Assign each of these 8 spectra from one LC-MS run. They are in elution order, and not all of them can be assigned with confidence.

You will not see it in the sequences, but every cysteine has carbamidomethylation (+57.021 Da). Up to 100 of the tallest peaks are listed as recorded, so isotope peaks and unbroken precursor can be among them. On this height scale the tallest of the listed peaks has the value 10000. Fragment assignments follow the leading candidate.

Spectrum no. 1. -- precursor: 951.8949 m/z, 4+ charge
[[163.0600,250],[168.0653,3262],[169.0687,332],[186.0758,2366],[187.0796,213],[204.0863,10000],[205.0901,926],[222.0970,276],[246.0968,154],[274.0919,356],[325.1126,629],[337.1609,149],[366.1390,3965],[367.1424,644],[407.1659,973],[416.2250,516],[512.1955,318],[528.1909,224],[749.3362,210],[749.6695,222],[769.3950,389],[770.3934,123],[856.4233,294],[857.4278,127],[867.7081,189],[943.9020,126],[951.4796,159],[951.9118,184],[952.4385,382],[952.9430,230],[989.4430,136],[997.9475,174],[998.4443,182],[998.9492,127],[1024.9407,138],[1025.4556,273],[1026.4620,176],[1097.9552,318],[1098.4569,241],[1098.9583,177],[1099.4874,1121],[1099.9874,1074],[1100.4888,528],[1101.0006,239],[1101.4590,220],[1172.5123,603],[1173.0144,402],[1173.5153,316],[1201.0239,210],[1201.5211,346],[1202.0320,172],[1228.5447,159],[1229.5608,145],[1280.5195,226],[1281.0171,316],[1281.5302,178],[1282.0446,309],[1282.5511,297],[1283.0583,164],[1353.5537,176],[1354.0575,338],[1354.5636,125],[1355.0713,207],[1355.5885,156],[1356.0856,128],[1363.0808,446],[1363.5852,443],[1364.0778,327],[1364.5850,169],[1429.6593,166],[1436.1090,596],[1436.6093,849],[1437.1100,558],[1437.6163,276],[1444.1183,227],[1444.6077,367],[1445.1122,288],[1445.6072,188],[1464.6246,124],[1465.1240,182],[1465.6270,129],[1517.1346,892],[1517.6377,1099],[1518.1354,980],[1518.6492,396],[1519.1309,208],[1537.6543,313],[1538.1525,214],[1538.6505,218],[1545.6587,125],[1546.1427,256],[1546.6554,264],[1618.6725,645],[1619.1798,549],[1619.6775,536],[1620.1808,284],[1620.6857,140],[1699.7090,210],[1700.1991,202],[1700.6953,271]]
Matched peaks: y4 = 416.2250 | y7 = 769.3950 | y8 = 856.4233 | y13 = 1429.6593 | b3 = 337.1609 | oxonium HexNAc-2H2O = 168.0653 | oxonium HexNAc-H2O = 186.0758 | oxonium HexNAc = 204.0863 | oxonium HexHexNAc = 366.1390 | oxonium HexHexNAcFuc = 512.1955 | oxonium Hex2HexNAc = 528.1909 | Y0^2+ = 997.9475 | Y1^2+ = 1099.4874 | Y1+Fuc^2+ = 1172.5123 | Y2^2+ = 1201.0239 | Y3^2+ = 1282.0446 | Y4^2+ = 1363.0808 | Y5^2+ = 1444.1183 | oxonium HexNAc-2H2O isotope = 169.0687 | oxonium HexNAc-H2O isotope = 187.0796 | oxonium HexNAc isotope = 205.0901 | oxonium HexHexNAc isotope = 367.1424 | y7 isotope = 770.3934 | y8 isotope = 857.4278 | Y0^2+ isotope = 998.4443 | Y0^2+ 2nd isotope = 998.9492 | Y1^2+ isotope = 1099.9874 | Y1^2+ 2nd isotope = 1100.4888 | Y1+Fuc^2+ isotope = 1173.0144 | Y1+Fuc^2+ 2nd isotope = 1173.5153 | Y2^2+ isotope = 1201.5211 | Y2^2+ 2nd isotope = 1202.0320 | Y3^2+ isotope = 1282.5511 | Y3^2+ 2nd isotope = 1283.0583 | Y4^2+ isotope = 1363.5852 | Y4^2+ 2nd isotope = 1364.0778 | Y4^2+ 3rd isotope = 1364.5850 | Y5^2+ isotope = 1444.6077 | Y5^2+ 2nd isotope = 1445.1122 | Y5^2+ 3rd isotope = 1445.6072
Leading candidate: AQHN[+1809.6661]DSEQTQSPQQPGSR (prob. 90%)
Cleavages seen: 5 of 17

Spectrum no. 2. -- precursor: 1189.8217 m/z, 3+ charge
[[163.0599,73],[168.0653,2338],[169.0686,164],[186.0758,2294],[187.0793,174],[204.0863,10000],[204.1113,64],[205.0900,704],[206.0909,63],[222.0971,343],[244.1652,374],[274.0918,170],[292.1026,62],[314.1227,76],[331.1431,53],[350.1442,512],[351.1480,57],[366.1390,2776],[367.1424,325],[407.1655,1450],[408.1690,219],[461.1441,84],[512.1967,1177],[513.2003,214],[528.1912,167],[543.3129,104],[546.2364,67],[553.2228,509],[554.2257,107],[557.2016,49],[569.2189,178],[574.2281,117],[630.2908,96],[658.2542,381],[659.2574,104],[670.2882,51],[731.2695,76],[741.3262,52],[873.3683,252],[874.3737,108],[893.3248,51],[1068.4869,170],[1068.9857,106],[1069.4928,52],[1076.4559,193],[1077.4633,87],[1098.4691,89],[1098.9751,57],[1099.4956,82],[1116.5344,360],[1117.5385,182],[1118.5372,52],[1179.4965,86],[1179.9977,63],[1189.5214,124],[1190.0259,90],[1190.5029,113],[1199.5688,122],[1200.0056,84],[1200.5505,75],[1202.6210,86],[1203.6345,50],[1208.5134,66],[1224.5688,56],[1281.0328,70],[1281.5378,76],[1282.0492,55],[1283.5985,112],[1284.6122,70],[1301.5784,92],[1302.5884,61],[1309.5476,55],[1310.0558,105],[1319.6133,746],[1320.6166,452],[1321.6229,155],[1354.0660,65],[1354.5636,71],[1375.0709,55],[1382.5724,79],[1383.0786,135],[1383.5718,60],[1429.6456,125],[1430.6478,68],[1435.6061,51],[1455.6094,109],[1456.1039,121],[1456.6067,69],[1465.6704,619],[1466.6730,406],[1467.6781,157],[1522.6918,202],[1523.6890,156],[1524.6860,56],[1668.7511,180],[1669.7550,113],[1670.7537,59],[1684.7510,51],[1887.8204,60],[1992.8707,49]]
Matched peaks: y2 = 244.1652 | y5 = 543.3129 | b5 = 574.2281 | b8 = 873.3683 | a5 = 546.2364 | oxonium HexNAc-2H2O = 168.0653 | oxonium HexNAc-H2O = 186.0758 | oxonium HexNAc = 204.0863 | oxonium NeuAc-H2O = 274.0918 | oxonium HexHexNAc = 366.1390 | oxonium HexHexNAcFuc = 512.1967 | oxonium Hex2HexNAc = 528.1912 | Y0 = 1116.5344 | Y1 = 1319.6133 | Y1+Fuc = 1465.6704 | Y2 = 1522.6918 | Y2+Fuc = 1668.7511 | internal CGI = 331.1431 | oxonium HexNAc-2H2O isotope = 169.0686 | oxonium HexNAc-H2O isotope = 187.0793 | oxonium HexNAc isotope = 205.0900 | oxonium HexNAc 2nd isotope = 206.0909 | oxonium HexHexNAc isotope = 367.1424 | oxonium HexHexNAcFuc isotope = 513.2003 | b8 isotope = 874.3737 | Y0 isotope = 1117.5385 | Y0 2nd isotope = 1118.5372 | Y1 isotope = 1320.6166 | Y1 2nd isotope = 1321.6229 | Y1+Fuc isotope = 1466.6730 | Y1+Fuc 2nd isotope = 1467.6781 | Y2 isotope = 1523.6890 | Y2 2nd isotope = 1524.6860 | Y2+Fuc isotope = 1669.7550 | Y2+Fuc 2nd isotope = 1670.7537
Leading candidate: NECGILADPK plus an N-glycan near 2450 Da; its composition is open, taking the precursor as the M+1 isotope peak (prob. 90%)

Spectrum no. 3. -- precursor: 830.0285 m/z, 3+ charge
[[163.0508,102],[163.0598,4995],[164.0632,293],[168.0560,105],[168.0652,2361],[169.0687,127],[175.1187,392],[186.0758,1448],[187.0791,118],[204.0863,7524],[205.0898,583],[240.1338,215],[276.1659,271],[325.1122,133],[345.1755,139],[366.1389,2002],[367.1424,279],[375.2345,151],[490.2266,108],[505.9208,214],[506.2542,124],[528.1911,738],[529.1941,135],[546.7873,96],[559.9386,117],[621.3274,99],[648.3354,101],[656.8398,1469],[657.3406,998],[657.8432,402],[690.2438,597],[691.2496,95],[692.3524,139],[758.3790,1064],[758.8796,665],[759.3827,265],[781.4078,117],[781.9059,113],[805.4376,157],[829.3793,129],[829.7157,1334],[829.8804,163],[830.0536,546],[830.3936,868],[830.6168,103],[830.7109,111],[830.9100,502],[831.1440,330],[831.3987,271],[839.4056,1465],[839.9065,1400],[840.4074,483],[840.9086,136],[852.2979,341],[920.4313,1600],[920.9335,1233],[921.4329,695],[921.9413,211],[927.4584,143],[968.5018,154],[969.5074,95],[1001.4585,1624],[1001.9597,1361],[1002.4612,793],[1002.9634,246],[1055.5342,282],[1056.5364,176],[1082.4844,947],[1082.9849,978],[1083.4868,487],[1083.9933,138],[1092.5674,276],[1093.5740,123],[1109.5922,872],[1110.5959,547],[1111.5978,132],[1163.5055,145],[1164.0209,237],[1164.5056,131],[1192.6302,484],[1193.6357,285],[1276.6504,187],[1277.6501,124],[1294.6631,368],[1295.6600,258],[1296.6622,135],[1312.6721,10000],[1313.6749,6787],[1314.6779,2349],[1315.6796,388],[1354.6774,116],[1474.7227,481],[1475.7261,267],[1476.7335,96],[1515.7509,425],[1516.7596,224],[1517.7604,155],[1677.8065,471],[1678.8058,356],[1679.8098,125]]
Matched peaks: y1 = 175.1187 | y2 = 276.1659 | y3 = 375.2345 | b4 = 345.1755 | b3-18 = 240.1338 | b5-18 = 490.2266 | oxonium HexNAc-2H2O = 168.0652 | oxonium HexNAc-H2O = 186.0758 | oxonium HexNAc = 204.0863 | oxonium HexHexNAc = 366.1389 | Y2^3+ = 505.9208 | oxonium Hex2HexNAc = 528.1911 | Y3^3+ = 559.9386 | Y1^2+ = 656.8398 | Y2^2+ = 758.3790 | Y3^2+ = 839.4056 | Y4^2+ = 920.4313 | Y5^2+ = 1001.4585 | Y0 = 1109.5922 | Y1 = 1312.6721 | Y2 = 1515.7509 | Y3 = 1677.8065 | oxonium HexNAc-2H2O isotope = 169.0687 | oxonium HexNAc-H2O isotope = 187.0791 | oxonium HexNAc isotope = 205.0898 | oxonium HexHexNAc isotope = 367.1424 | Y2^3+ isotope = 506.2542 | oxonium Hex2HexNAc isotope = 529.1941 | Y1^2+ isotope = 657.3406 | Y1^2+ 2nd isotope = 657.8432 | Y2^2+ isotope = 758.8796 | Y2^2+ 2nd isotope = 759.3827 | Y3^2+ isotope = 839.9065 | Y3^2+ 2nd isotope = 840.4074 | Y3^2+ 3rd isotope = 840.9086 | Y4^2+ isotope = 920.9335 | Y4^2+ 2nd isotope = 921.4329 | Y4^2+ 3rd isotope = 921.9413 | Y5^2+ isotope = 1001.9597 | Y5^2+ 2nd isotope = 1002.4612 | Y5^2+ 3rd isotope = 1002.9634 | Y0 isotope = 1110.5959 | Y0 2nd isotope = 1111.5978 | Y1 isotope = 1313.6749 | Y1 2nd isotope = 1314.6779 | Y1 3rd isotope = 1315.6796 | Y2 isotope = 1516.7596 | Y2 2nd isotope = 1517.7604 | Y3 isotope = 1678.8058 | Y3 2nd isotope = 1679.8098
Leading candidate: GSLSYLN[+1378.4757]VTR (prob. 90%)
Cleavages seen: 4 of 9

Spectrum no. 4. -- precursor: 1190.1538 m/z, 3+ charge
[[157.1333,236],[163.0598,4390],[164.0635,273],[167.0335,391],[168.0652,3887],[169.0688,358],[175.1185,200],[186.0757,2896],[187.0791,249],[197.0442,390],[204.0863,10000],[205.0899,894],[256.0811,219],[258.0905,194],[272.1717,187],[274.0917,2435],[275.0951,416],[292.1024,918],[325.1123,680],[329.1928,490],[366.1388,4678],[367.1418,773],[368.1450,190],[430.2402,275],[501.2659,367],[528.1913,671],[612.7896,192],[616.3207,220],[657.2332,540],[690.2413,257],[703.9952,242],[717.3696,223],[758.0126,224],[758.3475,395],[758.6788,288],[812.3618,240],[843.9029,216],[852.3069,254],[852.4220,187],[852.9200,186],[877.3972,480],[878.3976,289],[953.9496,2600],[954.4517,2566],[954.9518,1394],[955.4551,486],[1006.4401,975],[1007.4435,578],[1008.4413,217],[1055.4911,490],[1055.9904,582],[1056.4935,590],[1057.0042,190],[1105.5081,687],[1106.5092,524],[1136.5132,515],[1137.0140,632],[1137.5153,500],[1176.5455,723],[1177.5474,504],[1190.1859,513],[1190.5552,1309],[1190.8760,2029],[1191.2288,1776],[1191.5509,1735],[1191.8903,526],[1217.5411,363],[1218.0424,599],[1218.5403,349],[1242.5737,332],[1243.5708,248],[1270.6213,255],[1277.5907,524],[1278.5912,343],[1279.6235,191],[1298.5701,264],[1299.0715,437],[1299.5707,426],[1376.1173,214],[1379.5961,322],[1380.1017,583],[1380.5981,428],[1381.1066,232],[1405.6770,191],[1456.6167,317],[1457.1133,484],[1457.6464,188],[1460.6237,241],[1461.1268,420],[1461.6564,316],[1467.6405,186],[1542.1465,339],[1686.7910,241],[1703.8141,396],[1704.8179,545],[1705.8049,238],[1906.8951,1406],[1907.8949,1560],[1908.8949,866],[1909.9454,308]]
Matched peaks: y1 = 175.1185 | y2 = 272.1717 | y3 = 329.1928 | y4 = 430.2402 | y5 = 616.3207 | y6 = 717.3696 | y7 = 877.3972 | y8 = 1006.4401 | y9 = 1105.5081 | y10 = 1176.5455 | y11 = 1277.5907 | a2 = 157.1333 | oxonium HexNAc-2H2O = 168.0652 | oxonium HexNAc-H2O = 186.0757 | oxonium HexNAc = 204.0863 | oxonium HexHexNAc = 366.1388 | oxonium Hex2HexNAc = 528.1913 | Y2^3+ = 703.9952 | Y3^3+ = 758.0126 | Y1^2+ = 953.9496 | Y2^2+ = 1055.4911 | Y3^2+ = 1136.5132 | Y4^2+ = 1217.5411 | Y5^2+ = 1298.5701 | Y0 = 1703.8141 | Y1 = 1906.8951 | oxonium HexNAc-2H2O isotope = 169.0688 | oxonium HexNAc-H2O isotope = 187.0791 | oxonium HexNAc isotope = 205.0899 | oxonium HexHexNAc isotope = 367.1418 | oxonium HexHexNAc 2nd isotope = 368.1450 | Y3^3+ isotope = 758.3475 | Y3^3+ 2nd isotope = 758.6788 | y7 isotope = 878.3976 | Y1^2+ isotope = 954.4517 | Y1^2+ 2nd isotope = 954.9518 | Y1^2+ 3rd isotope = 955.4551 | y8 isotope = 1007.4435 | y8 2nd isotope = 1008.4413 | Y2^2+ isotope = 1055.9904 | Y2^2+ 2nd isotope = 1056.4935 | Y2^2+ 3rd isotope = 1057.0042 | y9 isotope = 1106.5092 | Y3^2+ isotope = 1137.0140 | Y3^2+ 2nd isotope = 1137.5153 | y10 isotope = 1177.5474 | Y4^2+ isotope = 1218.0424 | Y4^2+ 2nd isotope = 1218.5403 | y11 isotope = 1278.5912 | Y5^2+ isotope = 1299.0715 | Y5^2+ 2nd isotope = 1299.5707 | Y0 isotope = 1704.8179 | Y1 isotope = 1907.8949 | Y1 2nd isotope = 1908.8949
Leading candidate: AINQTAVECTWTGPR, glycosylated (about 1865 Da of glycan, composition uncertain) (prob. 90%)

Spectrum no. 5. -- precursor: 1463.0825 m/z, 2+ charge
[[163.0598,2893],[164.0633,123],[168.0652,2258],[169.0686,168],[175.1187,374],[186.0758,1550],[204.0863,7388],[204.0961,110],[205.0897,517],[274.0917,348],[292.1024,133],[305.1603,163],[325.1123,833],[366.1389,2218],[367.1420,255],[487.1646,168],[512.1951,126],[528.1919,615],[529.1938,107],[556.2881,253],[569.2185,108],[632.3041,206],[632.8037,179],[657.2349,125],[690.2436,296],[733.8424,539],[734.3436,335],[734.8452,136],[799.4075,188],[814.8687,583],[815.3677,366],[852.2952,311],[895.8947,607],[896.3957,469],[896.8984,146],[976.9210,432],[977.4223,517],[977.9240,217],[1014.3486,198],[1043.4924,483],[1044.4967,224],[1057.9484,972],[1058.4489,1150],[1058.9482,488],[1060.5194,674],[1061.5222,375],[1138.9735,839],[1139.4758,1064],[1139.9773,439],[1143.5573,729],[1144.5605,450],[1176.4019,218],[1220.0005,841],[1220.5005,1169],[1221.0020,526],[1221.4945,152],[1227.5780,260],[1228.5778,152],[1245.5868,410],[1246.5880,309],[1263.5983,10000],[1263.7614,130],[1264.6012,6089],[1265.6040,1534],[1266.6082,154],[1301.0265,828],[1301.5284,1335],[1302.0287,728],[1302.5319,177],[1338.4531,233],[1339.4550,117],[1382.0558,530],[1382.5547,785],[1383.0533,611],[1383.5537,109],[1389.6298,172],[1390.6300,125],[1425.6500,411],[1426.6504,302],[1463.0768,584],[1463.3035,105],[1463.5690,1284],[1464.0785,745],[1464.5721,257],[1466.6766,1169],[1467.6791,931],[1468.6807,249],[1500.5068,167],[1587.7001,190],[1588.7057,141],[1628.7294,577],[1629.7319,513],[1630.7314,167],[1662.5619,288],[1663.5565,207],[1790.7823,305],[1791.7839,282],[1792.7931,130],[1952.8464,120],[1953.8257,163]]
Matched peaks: y1 = 175.1187 | y4 = 556.2881 | y7 = 799.4075 | y2-17 = 305.1603 | oxonium HexNAc-2H2O = 168.0652 | oxonium HexNAc-H2O = 186.0758 | oxonium HexNAc = 204.0863 | oxonium HexHexNAc = 366.1389 | oxonium Hex2HexNAc = 528.1919 | Y1^2+ = 632.3041 | Y2^2+ = 733.8424 | Y3^2+ = 814.8687 | Y4^2+ = 895.8947 | Y5^2+ = 976.9210 | Y0 = 1060.5194 | Y1 = 1263.5983 | Y2 = 1466.6766 | Y3 = 1628.7294 | Y4 = 1790.7823 | Y5 = 1952.8464 | p^2+ = 1463.0768 | oxonium HexNAc-2H2O isotope = 169.0686 | oxonium HexNAc isotope = 205.0897 | oxonium HexHexNAc isotope = 367.1420 | oxonium Hex2HexNAc isotope = 529.1938 | Y1^2+ isotope = 632.8037 | Y2^2+ isotope = 734.3436 | Y2^2+ 2nd isotope = 734.8452 | Y3^2+ isotope = 815.3677 | Y4^2+ isotope = 896.3957 | Y4^2+ 2nd isotope = 896.8984 | Y5^2+ isotope = 977.4223 | Y5^2+ 2nd isotope = 977.9240 | Y0 isotope = 1061.5222 | Y1 isotope = 1264.6012 | Y1 2nd isotope = 1265.6040 | Y1 3rd isotope = 1266.6082 | p^2+ isotope = 1463.5690 | p^2+ 2nd isotope = 1464.0785 | p^2+ 3rd isotope = 1464.5721 | Y2 isotope = 1467.6791 | Y2 2nd isotope = 1468.6807 | Y3 isotope = 1629.7319 | Y3 2nd isotope = 1630.7314 | Y4 isotope = 1791.7839 | Y4 2nd isotope = 1792.7931
Leading candidate: FNGSVSFFR, glycosylated (about 1865 Da of glycan, composition uncertain) (prob. 90%)

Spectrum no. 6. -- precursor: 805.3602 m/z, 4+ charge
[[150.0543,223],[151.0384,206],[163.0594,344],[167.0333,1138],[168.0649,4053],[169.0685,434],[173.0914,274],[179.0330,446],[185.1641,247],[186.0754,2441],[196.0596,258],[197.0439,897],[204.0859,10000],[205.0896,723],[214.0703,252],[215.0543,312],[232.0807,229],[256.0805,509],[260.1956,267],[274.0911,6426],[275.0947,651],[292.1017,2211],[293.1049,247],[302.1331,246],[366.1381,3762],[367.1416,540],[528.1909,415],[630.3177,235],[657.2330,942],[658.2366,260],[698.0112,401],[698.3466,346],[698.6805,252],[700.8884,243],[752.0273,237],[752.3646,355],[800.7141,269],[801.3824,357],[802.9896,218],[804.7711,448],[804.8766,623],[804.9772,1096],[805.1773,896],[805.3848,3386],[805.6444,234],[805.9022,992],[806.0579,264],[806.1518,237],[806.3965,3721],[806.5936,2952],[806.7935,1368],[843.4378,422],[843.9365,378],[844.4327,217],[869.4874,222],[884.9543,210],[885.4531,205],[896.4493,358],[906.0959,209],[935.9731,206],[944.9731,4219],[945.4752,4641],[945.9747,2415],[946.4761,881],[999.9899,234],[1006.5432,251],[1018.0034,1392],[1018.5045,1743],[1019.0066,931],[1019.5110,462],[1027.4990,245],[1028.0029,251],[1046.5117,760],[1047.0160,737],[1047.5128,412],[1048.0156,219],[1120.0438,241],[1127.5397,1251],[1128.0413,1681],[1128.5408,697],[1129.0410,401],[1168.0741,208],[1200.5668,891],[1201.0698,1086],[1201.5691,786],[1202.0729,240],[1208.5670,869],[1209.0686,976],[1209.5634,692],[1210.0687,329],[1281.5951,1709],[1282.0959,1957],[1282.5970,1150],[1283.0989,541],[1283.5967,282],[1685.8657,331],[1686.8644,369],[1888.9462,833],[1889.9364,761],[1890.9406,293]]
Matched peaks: y2 = 260.1956 | y7 = 869.4874 | y8 = 1006.5432 | oxonium HexNAc-2H2O = 168.0649 | oxonium HexNAc-H2O = 186.0754 | oxonium HexNAc = 204.0859 | oxonium NeuAc-H2O = 274.0911 | oxonium NeuAc = 292.1017 | oxonium HexHexNAc = 366.1381 | oxonium Hex2HexNAc = 528.1909 | Y1^3+ = 630.3177 | oxonium HexHexNAcNeuAc = 657.2330 | Y2^3+ = 698.0112 | Y3^3+ = 752.0273 | Y0^2+ = 843.4378 | Y1^2+ = 944.9731 | Y1+Fuc^2+ = 1018.0034 | Y2^2+ = 1046.5117 | Y3^2+ = 1127.5397 | Y4^2+ = 1208.5670 | Y0 = 1685.8657 | Y1 = 1888.9462 | oxonium HexNAc-2H2O isotope = 169.0685 | oxonium HexNAc isotope = 205.0896 | oxonium NeuAc-H2O isotope = 275.0947 | oxonium NeuAc isotope = 293.1049 | oxonium HexHexNAc isotope = 367.1416 | oxonium HexHexNAcNeuAc isotope = 658.2366 | Y2^3+ isotope = 698.3466 | Y2^3+ 2nd isotope = 698.6805 | Y3^3+ isotope = 752.3646 | Y0^2+ isotope = 843.9365 | Y0^2+ 2nd isotope = 844.4327 | Y1^2+ isotope = 945.4752 | Y1^2+ 2nd isotope = 945.9747 | Y1^2+ 3rd isotope = 946.4761 | Y1+Fuc^2+ isotope = 1018.5045 | Y1+Fuc^2+ 2nd isotope = 1019.0066 | Y1+Fuc^2+ 3rd isotope = 1019.5110 | Y2^2+ isotope = 1047.0160 | Y2^2+ 2nd isotope = 1047.5128 | Y2^2+ 3rd isotope = 1048.0156 | Y3^2+ isotope = 1128.0413 | Y3^2+ 2nd isotope = 1128.5408 | Y3^2+ 3rd isotope = 1129.0410 | Y4^2+ isotope = 1209.0686 | Y4^2+ 2nd isotope = 1209.5634 | Y4^2+ 3rd isotope = 1210.0687 | Y0 isotope = 1686.8644 | Y1 isotope = 1889.9364 | Y1 2nd isotope = 1890.9406
Leading candidate: YN[+1532.5499]TSTLHHDIMLLK (prob. 90%)
Cleavages seen: 3 of 13

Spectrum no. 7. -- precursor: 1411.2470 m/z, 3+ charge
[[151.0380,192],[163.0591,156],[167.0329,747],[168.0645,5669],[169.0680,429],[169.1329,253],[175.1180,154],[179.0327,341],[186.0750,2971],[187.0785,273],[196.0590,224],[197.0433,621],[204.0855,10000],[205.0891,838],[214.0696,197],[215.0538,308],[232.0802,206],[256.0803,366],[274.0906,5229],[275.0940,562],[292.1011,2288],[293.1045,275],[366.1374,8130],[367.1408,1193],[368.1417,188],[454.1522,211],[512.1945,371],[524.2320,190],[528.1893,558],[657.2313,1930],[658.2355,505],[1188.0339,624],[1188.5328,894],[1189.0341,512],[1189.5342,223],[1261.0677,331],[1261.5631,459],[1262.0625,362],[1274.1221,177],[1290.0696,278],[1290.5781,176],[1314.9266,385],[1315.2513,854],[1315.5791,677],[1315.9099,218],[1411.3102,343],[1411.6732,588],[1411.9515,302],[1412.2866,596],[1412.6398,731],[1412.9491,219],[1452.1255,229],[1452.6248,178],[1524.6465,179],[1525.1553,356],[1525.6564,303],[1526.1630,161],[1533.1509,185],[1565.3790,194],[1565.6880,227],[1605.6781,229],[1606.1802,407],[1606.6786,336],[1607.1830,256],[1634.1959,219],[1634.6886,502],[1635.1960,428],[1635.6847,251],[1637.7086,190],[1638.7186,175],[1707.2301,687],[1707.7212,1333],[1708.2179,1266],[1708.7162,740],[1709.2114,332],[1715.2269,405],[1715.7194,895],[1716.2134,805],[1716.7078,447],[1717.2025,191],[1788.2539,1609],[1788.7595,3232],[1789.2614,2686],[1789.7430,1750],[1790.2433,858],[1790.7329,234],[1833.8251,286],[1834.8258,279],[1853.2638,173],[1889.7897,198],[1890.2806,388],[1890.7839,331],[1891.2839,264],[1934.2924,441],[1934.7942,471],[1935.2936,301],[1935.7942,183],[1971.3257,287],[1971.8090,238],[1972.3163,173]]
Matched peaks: no ion series assigned
Leading candidate: none found

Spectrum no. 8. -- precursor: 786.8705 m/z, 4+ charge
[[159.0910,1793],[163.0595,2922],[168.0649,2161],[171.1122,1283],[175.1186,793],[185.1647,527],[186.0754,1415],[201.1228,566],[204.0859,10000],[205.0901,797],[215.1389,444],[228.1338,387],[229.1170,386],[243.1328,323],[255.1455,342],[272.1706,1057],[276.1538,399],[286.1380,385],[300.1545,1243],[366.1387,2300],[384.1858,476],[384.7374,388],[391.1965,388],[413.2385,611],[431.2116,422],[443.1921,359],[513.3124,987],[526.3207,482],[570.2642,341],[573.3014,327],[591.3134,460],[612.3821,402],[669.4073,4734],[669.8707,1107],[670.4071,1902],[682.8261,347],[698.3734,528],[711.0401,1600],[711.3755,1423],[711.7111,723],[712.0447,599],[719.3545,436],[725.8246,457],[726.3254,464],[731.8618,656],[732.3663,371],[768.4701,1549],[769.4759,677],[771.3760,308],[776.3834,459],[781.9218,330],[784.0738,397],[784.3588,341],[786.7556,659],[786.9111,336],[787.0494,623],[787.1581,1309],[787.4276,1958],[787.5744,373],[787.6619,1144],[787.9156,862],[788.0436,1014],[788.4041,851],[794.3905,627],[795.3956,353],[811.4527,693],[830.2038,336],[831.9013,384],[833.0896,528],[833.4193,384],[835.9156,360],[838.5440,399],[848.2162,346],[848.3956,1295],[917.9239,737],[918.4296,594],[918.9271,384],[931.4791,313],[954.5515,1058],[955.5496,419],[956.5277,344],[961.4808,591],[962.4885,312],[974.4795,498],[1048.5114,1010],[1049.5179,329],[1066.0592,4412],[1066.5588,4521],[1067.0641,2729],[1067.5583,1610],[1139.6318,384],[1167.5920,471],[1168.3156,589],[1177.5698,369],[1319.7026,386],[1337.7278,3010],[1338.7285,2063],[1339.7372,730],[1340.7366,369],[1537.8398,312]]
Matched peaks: y1 = 175.1186 | y2 = 272.1706 | y4 = 513.3124 | y5 = 612.3821 | y6 = 669.4073 | y7 = 768.4701 | y7^2+ = 384.7374 | y8 = 954.5515 | y10 = 1139.6318 | y12 = 1337.7278 | y14 = 1537.8398 | b2 = 228.1338 | b3 = 391.1965 | b5 = 591.3134 | b9 = 974.4795 | y2-17 = 255.1455 | y12-18 = 1319.7026 | b5-18 = 573.3014 | oxonium HexNAc-2H2O = 168.0649 | oxonium HexNAc-H2O = 186.0754 | oxonium HexNAc = 204.0859 | oxonium HexHexNAc = 366.1387 | Y1^3+ = 711.0401 | Y1^2+ = 1066.0592 | Y2^2+ = 1167.5920 | internal SL = 201.1228 | internal PTGQ = 384.1858 | internal PTGQW = 570.2642 | immonium W = 159.0910 | oxonium HexNAc isotope = 205.0901 | y6 isotope = 670.4071 | Y1^3+ isotope = 711.3755 | Y1^3+ 2nd isotope = 711.7111 | Y1^3+ 3rd isotope = 712.0447 | y7 isotope = 769.4759 | y8 isotope = 955.5496 | Y1^2+ isotope = 1066.5588 | Y1^2+ 2nd isotope = 1067.0641 | Y1^2+ 3rd isotope = 1067.5583 | y12 isotope = 1338.7285 | y12 2nd isotope = 1339.7372 | y12 3rd isotope = 1340.7366
Leading candidate: LN[+1216.4229]YSLPTGQWVGVQLPR (prob. 90%)
Cleavages seen: 11 of 16

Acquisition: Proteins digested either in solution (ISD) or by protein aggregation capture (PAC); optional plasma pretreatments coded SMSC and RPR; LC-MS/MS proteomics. Protease used: trypsin. Fragmentation by HCD.